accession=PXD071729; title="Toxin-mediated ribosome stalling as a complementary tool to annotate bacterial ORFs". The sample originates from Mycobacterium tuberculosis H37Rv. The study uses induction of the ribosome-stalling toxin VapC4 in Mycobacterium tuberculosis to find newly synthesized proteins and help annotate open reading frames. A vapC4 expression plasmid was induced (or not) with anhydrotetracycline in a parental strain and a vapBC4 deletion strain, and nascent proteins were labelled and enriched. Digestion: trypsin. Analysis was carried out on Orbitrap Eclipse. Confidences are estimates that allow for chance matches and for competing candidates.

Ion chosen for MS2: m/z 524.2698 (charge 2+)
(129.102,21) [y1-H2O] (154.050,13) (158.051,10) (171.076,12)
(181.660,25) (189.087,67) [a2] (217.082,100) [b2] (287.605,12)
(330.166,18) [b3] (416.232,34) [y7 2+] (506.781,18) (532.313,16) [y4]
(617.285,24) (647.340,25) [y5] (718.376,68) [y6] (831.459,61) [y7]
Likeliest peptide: SELADQKEK
Probability correct: 0.99
Modifications: none | Formula: C43H74N12O18 | Calculated monoisotopic mass: 1046.5244 Da | Bond coverage: 4 of 8 | Order not shown by the fragments: S1-E2, Q6-K9